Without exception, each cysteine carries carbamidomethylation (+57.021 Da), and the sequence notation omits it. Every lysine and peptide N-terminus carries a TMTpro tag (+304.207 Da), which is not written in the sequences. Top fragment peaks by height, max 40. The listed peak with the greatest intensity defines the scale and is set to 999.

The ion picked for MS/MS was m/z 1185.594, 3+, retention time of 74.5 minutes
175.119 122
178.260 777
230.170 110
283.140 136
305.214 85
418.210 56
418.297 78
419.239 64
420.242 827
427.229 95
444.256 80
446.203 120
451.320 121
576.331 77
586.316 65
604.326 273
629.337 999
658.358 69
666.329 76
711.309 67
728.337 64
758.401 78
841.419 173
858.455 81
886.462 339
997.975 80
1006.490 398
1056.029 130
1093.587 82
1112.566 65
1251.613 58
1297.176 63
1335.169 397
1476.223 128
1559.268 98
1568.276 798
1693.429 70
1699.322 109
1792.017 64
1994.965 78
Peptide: DPSPGQPSNFIVPFQEQAWQRPDGQPATR [0.90]
Mods: only the fixed ones
Monoisotopic mass: 3553.7663 Da
Intensity explained: 75%
Cleavages seen: 11 of 28
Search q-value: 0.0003
Protein match: Basement membrane-specific heparan sulfate proteoglycan core protein (Hspg2, Q05793)
Location: 1046-1074
Species: Mus musculus
Order taken from the database: P2-S3, P4-G5, P7-F10, P13-R21, P22-D23, G24-Q25, P26-T28
Assignments:
y1 175.119
y4 444.256
y6 629.337
y8 841.419
y17++ 1006.490
y18++ 1056.029
y19++ 1112.566
y23++ 1335.169
y26++ 1476.223
y28++ 1568.276
b1 420.242
b3 604.326
b5 758.401
b6 886.462
y4-NH3 427.229
y17-NH3 1994.965
y17-NH3++ 997.975
y28-H2O++ 1559.268
b3-H2O 586.316
a3 576.331
PGQ internal 283.140
PSNF internal 446.203
PSNFIV internal 658.358
intact tag 305.214

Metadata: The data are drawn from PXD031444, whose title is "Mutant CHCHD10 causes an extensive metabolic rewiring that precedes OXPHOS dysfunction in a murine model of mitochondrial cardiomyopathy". Species: Mus musculus. Sample conditions: material: heart. Protein digestion was performed with trypsin. Fragment spectra were generated by HCD and measured on Orbitrap Fusion Lumos.